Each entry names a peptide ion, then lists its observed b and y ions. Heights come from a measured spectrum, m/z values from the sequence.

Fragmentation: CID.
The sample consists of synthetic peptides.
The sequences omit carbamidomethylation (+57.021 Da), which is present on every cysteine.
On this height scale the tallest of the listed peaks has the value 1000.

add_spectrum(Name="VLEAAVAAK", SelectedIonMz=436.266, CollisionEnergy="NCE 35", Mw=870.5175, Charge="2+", peaks=[(147.113,5,"y1"),(213.160,316,"b2"),(218.150,12,"y2"),(230.150,1,"y5++"),(289.187,35,"y3"),(330.190,8,"y7++"),(342.202,63,"b3"),(386.732,37,"y8++"),(388.255,32,"y4"),(413.239,34,"b4"),(459.293,64,"y5"),(484.277,20,"b5"),(530.330,179,"y6"),(583.345,18,"b6"),(654.382,13,"b7"),(659.372,1000,"y7"),(725.419,11,"b8"),(772.456,57,"y8")])

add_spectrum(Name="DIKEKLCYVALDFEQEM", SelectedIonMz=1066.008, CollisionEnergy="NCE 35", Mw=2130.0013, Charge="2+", peaks=[(357.213,8,"b3"),(407.159,53,"y3"),(486.256,48,"b4"),(536.202,28,"y4"),(575.302,15,"b9++"),(610.821,9,"b10++"),(614.351,62,"b5"),(667.363,20,"b11++"),(683.271,182,"y5"),(727.435,119,"b6"),(798.297,106,"y6"),(798.411,106,"b13++"),(823.384,27,"y13++"),(862.932,30,"b14++"),(887.466,180,"b7"),(911.382,144,"y7"),(926.961,251,"b15++"),(951.952,178,"y15++"),(982.419,519,"y8"),(991.482,466,"b16++"),(1008.494,922,"y16++"),(1050.529,208,"b8"),(1081.487,65,"y9"),(1149.597,1000,"b9"),(1220.634,435,"b10"),(1244.550,134,"y10"),(1333.718,847,"b11"),(1404.581,129,"y11"),(1448.745,542,"b12"),(1517.665,34,"y12"),(1595.814,154,"b13"),(1645.760,85,"y13"),(1724.856,200,"b14"),(1774.803,68,"y14"),(1852.915,11,"b15"),(1902.898,7,"y15")])

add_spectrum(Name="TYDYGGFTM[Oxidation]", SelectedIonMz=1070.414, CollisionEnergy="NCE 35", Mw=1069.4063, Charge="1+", peaks=[(380.145,43,"b3"),(414.169,136,"y3"),(471.191,120,"y4"),(528.212,408,"y5"),(543.209,24,"b4"),(600.230,38,"b5"),(657.251,87,"b6"),(691.276,638,"y6"),(804.320,1000,"b7"),(806.303,569,"y7"),(905.368,924,"b8"),(969.366,27,"y8")])

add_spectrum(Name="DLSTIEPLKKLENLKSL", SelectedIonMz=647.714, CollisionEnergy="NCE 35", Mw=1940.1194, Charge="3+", peaks=[(219.134,39,"y2"),(230.660,10,"y4++"),(287.682,1,"y5++"),(352.203,3,"y6++"),(417.198,15,"b4"),(460.313,21,"y4"),(472.792,15,"y8++"),(530.282,23,"b5"),(536.840,35,"y9++"),(563.329,15,"b10++"),(574.356,79,"y5"),(593.382,16,"y10++"),(619.871,61,"b11++"),(659.325,21,"b6"),(684.393,47,"b12++"),(703.398,82,"y6"),(706.430,268,"y12++"),(741.414,16,"b13++"),(756.377,14,"b7"),(762.972,327,"y13++"),(797.956,20,"b14++"),(813.495,422,"y14++"),(816.483,69,"y7"),(857.011,1000,"y15++"),(862.004,288,"b15++"),(869.461,12,"b8"),(905.520,67,"b16++"),(913.554,6,"y16++"),(944.578,36,"y8"),(997.556,12,"b9"),(1072.672,13,"y9"),(1125.651,23,"b10"),(1185.757,2,"y10"),(1238.735,2,"b11"),(1282.809,19,"y11"),(1367.778,9,"b12"),(1411.852,2,"y12"),(1481.821,1,"b13"),(1594.905,1,"b14")])

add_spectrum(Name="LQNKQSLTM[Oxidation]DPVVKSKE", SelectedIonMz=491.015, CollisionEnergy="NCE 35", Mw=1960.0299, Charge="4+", peaks=[(148.060,6,"y1"),(182.097,1,"y3++"),(197.455,10,"y5+++"),(230.478,1,"y6+++"),(242.150,90,"b2"),(246.145,3,"y4++"),(262.829,7,"y7+++"),(276.155,7,"y2"),(295.679,8,"y5++"),(301.171,1,"y8+++"),(306.677,12,"b5++"),(345.213,5,"y6++"),(350.183,25,"y9+++"),(350.193,25,"b6++"),(356.193,17,"b3"),(363.187,23,"y3"),(383.866,60,"y10+++"),(393.740,639,"y7++"),(406.735,62,"b7++"),(421.560,59,"y11+++"),(450.571,10,"y12+++"),(451.253,41,"y8++"),(457.259,26,"b8++"),(484.288,8,"b4"),(493.257,2,"y13+++"),(524.771,131,"y9++"),(530.776,10,"b9++"),(535.955,31,"y14+++"),(562.635,28,"b15+++"),(573.970,1000,"y15+++"),(575.295,758,"y10++"),(588.290,146,"b10++"),(590.351,90,"y5"),(605.333,111,"b16+++"),(631.837,141,"y11++"),(636.816,10,"b11++"),(675.353,116,"y12++"),(686.350,5,"b12++"),(689.419,17,"y6"),(699.378,34,"b6"),(735.885,2,"b13++"),(739.382,23,"y13++"),(786.472,48,"y7"),(799.932,3,"b14++"),(803.429,3,"y14++"),(812.462,26,"b7"),(901.499,10,"y8"),(913.510,7,"b8"),(1048.534,2,"y9"),(1149.582,1,"y10"),(1175.573,1,"b10")])

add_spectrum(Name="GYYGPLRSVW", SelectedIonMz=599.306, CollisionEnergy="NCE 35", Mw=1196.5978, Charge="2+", peaks=[(205.097,334,"y1"),(221.092,49,"b2"),(304.166,33,"y2"),(379.221,35,"y6++"),(384.155,88,"b3"),(391.198,18,"y3"),(404.211,6,"b7++"),(407.732,10,"y7++"),(441.177,148,"b4"),(489.264,634,"y8++"),(497.261,276,"b9++"),(538.230,6,"b5"),(547.299,74,"y4"),(570.795,12,"y9++"),(651.314,49,"b6"),(660.383,6,"y5"),(757.436,295,"y6"),(807.415,116,"b7"),(814.457,352,"y7"),(894.447,49,"b8"),(977.520,90,"y8"),(993.515,1000,"b9")])

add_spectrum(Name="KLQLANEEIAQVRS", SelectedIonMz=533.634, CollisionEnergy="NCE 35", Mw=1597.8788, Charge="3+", peaks=[(181.113,1,"y3++"),(242.168,55,"b4++"),(242.186,55,"b2"),(245.143,45,"y4++"),(262.151,162,"y2"),(280.661,138,"y5++"),(337.203,136,"y6++"),(361.219,334,"y3"),(370.245,68,"b3"),(399.229,93,"b7++"),(401.725,30,"y7++"),(463.751,468,"b8++"),(466.246,56,"y8++"),(483.329,89,"b4"),(489.278,590,"y4"),(520.293,467,"b9++"),(523.267,41,"y9++"),(554.366,125,"b5"),(555.811,347,"b10++"),(558.786,37,"y10++"),(560.315,856,"y5"),(615.328,60,"y11++"),(619.841,232,"b11++"),(668.409,58,"b6"),(669.375,357,"b12++"),(673.399,311,"y6"),(679.357,15,"y12++"),(735.899,23,"y13++"),(747.425,1000,"b13++"),(797.452,72,"b7"),(802.442,47,"y7"),(926.494,308,"b8"),(931.484,4,"y8"),(1039.578,99,"b9"),(1045.527,1,"y9"),(1110.615,25,"b10"),(1238.674,1,"b11")])

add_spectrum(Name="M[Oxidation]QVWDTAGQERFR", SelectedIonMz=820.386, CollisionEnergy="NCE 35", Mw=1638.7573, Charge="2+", peaks=[(276.101,87,"b2"),(322.187,57,"y2"),(375.170,197,"b3"),(396.709,25,"y6++"),(432.228,27,"y7++"),(478.288,174,"y3"),(482.752,480,"y8++"),(540.265,98,"y9++"),(561.249,1000,"b4"),(607.331,136,"y4"),(633.305,85,"y10++"),(676.276,342,"b5"),(682.839,78,"y11++"),(735.390,138,"y5"),(746.868,114,"y12++"),(777.324,148,"b6"),(792.411,483,"y6"),(863.448,58,"y7"),(905.382,31,"b8"),(964.496,706,"y8"),(1079.523,21,"y9"),(1162.483,57,"b10"),(1265.602,60,"y10"),(1318.584,30,"b11"),(1364.671,30,"y11"),(1465.653,50,"b12"),(1492.729,38,"y12")])

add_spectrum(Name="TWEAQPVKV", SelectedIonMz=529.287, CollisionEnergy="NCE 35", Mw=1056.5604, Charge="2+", peaks=[(246.181,441,"y2"),(288.134,556,"b2"),(321.203,4,"y6++"),(345.250,28,"y3"),(417.177,153,"b3"),(442.302,542,"y4"),(478.764,80,"y8++"),(488.214,138,"b4"),(570.361,76,"y5"),(616.273,242,"b5"),(641.398,299,"y6"),(713.325,24,"b6"),(770.441,1000,"y7"),(812.394,550,"b7"),(940.489,58,"b8"),(956.520,8,"y8")])

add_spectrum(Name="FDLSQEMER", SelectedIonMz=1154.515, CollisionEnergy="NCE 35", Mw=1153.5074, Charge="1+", peaks=[(435.202,37,"y3"),(463.219,1,"b4"),(564.245,5,"y4"),(591.277,4,"b5"),(692.303,11,"y5"),(720.320,11,"b6"),(779.335,16,"y6"),(851.360,5,"b7"),(892.419,1000,"y7"),(980.403,9,"b8"),(1007.446,8,"y8")])